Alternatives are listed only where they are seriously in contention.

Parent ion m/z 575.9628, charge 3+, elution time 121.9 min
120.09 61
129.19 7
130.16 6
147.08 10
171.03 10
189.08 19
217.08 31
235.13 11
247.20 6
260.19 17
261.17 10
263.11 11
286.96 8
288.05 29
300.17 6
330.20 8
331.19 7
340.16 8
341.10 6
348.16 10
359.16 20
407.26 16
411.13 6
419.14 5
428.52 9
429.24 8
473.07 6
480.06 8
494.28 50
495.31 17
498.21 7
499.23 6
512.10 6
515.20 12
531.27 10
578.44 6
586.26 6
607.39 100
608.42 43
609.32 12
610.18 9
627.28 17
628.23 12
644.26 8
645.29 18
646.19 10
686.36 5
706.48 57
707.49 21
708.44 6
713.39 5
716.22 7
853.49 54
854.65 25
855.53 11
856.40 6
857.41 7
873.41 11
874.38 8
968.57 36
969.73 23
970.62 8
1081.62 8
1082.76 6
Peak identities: 147.08 [y1 +K]; 260.19 [y2 +L]; 407.26 [y3 +F]; 494.28 [y4 +S]; 607.39 [y5 +L]; 706.48 [y6 +V]; 853.49 [y7 +F]; 968.57 [y8 +D]; 1081.62 [y9 +L]; 217.08 [b2 +SE]; 288.05 [b3 +A]; 359.16 [b4 +A]; 531.27 [b6 +N(+0.98)G]; 645.29 [b7 +N]; 873.41 [b9 +LD]; 129.19 [y1-H2O]; 189.08 [a2]; 627.28 [b7-H2O or y11(2+)]; 120.09 [Imm-F]; 495.31 [y4+i]; 608.42 [y5+i]; 646.19 [b7+i]; 707.49 [y6+i]; 854.65 [y7+i]; 874.38 [b9+i]; 969.73 [y8+i]; 1082.76 [y9+i]
Candidate peptides:
  SEAAN(+0.98)GNLDFVLSFLK - 0.55
  SEAANGN(+0.98)LDFVLSFLK - 0.40
Too few site-determining ions to place the modification firmly.
Protein match: Leucine-rich PPR motif-containing protein, mitochondrial (LRPPRC, P42704); Taxon: Homo sapiens; Neutral mass: 1724.867 Da

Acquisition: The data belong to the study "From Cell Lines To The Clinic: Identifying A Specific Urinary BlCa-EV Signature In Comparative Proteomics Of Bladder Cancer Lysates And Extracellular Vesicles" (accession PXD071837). Taxonomy: Homo sapiens. Proteolysis was carried out with trypsin. The spectra come from Orbitrap Eclipse, and fragmentation was by HCD. Fragment masses are of low resolution, good to about 0.5 m/z.